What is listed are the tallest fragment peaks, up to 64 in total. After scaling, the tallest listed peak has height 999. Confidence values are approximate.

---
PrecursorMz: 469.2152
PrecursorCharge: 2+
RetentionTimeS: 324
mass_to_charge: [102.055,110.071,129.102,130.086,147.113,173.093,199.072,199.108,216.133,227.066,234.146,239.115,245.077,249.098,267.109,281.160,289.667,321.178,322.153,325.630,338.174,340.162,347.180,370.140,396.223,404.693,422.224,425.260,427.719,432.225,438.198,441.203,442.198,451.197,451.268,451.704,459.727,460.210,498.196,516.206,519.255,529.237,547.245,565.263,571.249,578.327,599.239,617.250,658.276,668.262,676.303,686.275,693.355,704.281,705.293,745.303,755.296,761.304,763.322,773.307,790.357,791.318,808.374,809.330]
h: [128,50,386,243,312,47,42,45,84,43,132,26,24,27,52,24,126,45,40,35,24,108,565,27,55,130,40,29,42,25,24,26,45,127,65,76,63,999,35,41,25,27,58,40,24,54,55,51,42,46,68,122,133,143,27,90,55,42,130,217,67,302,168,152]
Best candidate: EDDRTSSK - 99%
Modified residues: none | Chemical formula: C35H60N12O18 | Error: +1.1 ppm | Explained intensity: 72% | Bonds covered: 7 of 7 | Species: Akkermansia muciniphila | Residues the ladder does not order: none
Explained peaks: y(1) +K 147.113, y(2) +S 234.146, y(3) +S 321.178, y(4) +T 422.224, y(5) +R 578.327, y(5)++ 289.667, y(6) +D 693.355, y(6)++ 347.180, y(7) +D 808.374, y(7)++ 404.693, b(2) +ED 245.077, b(4) +DR 516.206, b(5) +T 617.250, b(6) +S 704.281, b(7) +S 791.318, y(1)-H2O 129.102, y(1)-NH3 130.086, y(2)-H2O 216.133, y(6)-H2O++ 338.174, b(2)-H2O 227.066, b(4)-H2O 498.196, b(5)-H2O 599.239, b(6)-H2O 686.275, b(7)-H2O 773.307, a(1) 102.055, a(7) 763.322, prec-H2O++ 460.210

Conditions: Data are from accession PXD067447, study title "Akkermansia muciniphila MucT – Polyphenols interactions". Organism of origin: Akkermansia muciniphila ATCC BAA-835. The sample: strain: MucT (ATCC BAA-835); material: cells; medium: basal medium; treatment: vehicle control; time: 21 h. Digestion protease: trypsin. These are HCD spectra acquired on Orbitrap Exploris 480.